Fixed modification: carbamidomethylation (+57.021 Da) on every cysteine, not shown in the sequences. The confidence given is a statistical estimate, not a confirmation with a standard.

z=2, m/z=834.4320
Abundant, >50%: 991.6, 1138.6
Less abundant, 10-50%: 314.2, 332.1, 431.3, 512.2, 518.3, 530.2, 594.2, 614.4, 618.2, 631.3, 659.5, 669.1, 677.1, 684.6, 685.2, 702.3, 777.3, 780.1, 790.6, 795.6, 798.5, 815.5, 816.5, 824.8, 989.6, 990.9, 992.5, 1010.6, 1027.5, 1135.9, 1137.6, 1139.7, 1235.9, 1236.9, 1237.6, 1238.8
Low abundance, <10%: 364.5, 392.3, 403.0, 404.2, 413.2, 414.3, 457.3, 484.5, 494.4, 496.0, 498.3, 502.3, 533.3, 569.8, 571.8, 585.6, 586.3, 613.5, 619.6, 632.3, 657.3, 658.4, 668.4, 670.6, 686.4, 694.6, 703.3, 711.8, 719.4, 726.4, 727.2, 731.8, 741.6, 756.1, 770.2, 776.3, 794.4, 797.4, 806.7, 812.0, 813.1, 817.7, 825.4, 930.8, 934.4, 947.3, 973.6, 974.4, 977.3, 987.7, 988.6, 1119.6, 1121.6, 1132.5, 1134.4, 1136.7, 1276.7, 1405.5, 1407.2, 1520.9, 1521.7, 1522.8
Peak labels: 314.2 b3-H2O, 332.1 b3, 403.0 a4, 413.2 b4-H2O, 431.3 b4, 502.3 a5, 512.2 b5-H2O, 530.2 b5, 569.8 y9 2+, 658.4 y5, 659.5 b6-H2O, 669.1 y11 2+, 677.1 b6, 726.4 y12 2+, 777.3 y6-H2O or y13 2+, 795.6 y6, 825.4 parent-H2O 2+, 973.6 y8-H2O, 974.4 y8-NH3, 991.6 y8, 1010.6 b9, 1121.6 y9-NH3, 1138.6 y9, 1139.7 y9 isotope, 1237.6 y10, 1238.8 y10 isotope
Putative peptide: DTDVVFPVHFLMNK(+6.02) (99%)
Mass error: +0.6 ppm
Explained intensity: 41%
Bond coverage: 7 of 13
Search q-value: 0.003
Organism: Saccharomyces cerevisiae
Precursor neutral mass: 1666.849 Da
Order not fixed by the main ion series: D1-T2, P7-V8, F10-K14

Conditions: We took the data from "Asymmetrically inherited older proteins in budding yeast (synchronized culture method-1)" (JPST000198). Source organism: Saccharomyces cerevisiae. Recorded for this sample: material: mother cells; treatment: alpha-factor synchronization; time: one cell cycle after G1 release; fraction: fraction 8. Protein cleavage by trypsin. The experiment used LTQ Orbitrap as its mass spectrometer. Fragment masses are of low resolution, good to about 0.5 m/z.